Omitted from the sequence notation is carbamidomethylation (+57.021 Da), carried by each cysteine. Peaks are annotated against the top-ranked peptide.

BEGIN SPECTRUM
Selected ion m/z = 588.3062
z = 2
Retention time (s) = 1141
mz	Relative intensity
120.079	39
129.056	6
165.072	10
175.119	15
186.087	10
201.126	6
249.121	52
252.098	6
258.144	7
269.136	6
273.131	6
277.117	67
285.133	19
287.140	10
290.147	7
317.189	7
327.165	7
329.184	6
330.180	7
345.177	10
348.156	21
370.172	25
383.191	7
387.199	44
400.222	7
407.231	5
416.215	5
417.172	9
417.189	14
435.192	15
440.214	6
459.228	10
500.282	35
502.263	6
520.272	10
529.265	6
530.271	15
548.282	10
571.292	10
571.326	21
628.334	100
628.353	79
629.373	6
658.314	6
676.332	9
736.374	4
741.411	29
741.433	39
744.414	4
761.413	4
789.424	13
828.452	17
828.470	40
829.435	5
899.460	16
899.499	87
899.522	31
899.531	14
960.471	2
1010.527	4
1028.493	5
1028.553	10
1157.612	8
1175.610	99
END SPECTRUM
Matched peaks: 175.12 [y1], 290.15 [y2], 387.20 [y3], 500.28 [y4], 571.33 [y5], 628.33 [y6], 741.43 [y7], 828.45 [y8], 899.50 [y9], 1028.55 [y10], 277.12 [b2], 348.16 [b3], 435.19 [b4], 548.28 [b5], 676.33 [b7], 789.42 [b8], 370.17 [y3-NH3], 1010.53 [y10-H2O], 417.17 [b4-H2O], 530.27 [b5-H2O], 658.31 [b7-H2O], 249.12 [a2], 1175.61 [prec], 201.13 [int SL], 258.14 [int SLG], 329.18 [int ASLG], 120.08 [immonium F]
Peptide call: FEASLGALPDR (very high, 99%)
Calculated mass: 1174.5982 Da; Error: -0.3 ppm; Explained intensity: 64%; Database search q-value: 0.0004; Precursor neutral mass: 1174.598 Da; Residues the ladder does not order: none

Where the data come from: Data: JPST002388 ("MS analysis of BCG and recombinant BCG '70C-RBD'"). Sample conditions: organism: Mycobacterium bovis BCG; medium: Sauton medium; extract: SDS-PAGE gel band, in-gel trypsin digest. Protein cleavage by trypsin. These spectra were measured on TripleTOF 5600.